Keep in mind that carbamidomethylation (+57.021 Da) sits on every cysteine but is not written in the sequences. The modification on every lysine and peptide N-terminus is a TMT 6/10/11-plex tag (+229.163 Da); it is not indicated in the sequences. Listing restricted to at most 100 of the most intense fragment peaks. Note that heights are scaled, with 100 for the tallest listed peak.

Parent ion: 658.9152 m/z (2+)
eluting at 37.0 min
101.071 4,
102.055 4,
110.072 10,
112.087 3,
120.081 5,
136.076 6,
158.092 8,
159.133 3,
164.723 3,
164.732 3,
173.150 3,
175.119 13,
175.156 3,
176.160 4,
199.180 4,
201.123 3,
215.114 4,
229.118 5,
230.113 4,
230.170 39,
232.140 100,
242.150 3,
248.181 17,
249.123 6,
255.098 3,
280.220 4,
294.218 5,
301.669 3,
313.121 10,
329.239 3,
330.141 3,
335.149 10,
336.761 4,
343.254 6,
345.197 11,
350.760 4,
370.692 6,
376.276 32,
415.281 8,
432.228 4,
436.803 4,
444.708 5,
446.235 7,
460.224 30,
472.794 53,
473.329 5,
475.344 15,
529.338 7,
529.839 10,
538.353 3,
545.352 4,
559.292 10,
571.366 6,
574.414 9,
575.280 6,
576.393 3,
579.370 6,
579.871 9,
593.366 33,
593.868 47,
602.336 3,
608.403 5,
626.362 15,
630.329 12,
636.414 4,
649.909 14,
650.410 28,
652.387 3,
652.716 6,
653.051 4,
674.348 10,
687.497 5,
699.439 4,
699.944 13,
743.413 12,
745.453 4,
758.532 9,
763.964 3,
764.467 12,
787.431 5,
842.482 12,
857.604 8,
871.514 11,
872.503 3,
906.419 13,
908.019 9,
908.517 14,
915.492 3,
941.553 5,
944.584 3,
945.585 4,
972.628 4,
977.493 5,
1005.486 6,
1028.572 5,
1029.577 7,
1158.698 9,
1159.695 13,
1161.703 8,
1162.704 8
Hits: {"DDVALVVK": "99%"}
Modified residues: only the fixed ones
Molecular formula: C54[13C]8H107N11[15N]2O17
Monoisotopic mass: 1315.8117 Da
Cleavages seen: 7 of 7
Observed mass: 1315.816 Da
Order not fixed by the main ion series: none
Assignments: y1 at 376.276, y2 at 475.344, y3 at 574.414, y4 at 687.497, y5 at 758.532, y6 at 857.604, y7 at 972.628, b1 at 345.197, b2 at 460.224, b3 at 559.292, b4 at 630.329, b5 at 743.413, b6 at 842.482, b7 at 941.553, a2 at 432.228, a4 at 602.336, parent-H2O++ at 649.909, whole tag at 230.170

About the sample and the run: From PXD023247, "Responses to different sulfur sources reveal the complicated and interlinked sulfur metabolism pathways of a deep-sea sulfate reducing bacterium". Source organism: Oceanidesulfovibrio marinus. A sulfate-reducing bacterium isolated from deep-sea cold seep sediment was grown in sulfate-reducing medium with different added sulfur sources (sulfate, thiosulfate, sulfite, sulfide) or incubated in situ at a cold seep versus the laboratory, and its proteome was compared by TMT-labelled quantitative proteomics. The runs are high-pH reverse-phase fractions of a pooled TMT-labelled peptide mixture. Conditions of this sample: run type: fraction series; strain: CS1; material: cells. Digested with trypsin. Acquisition: HCD on Q Exactive Plus.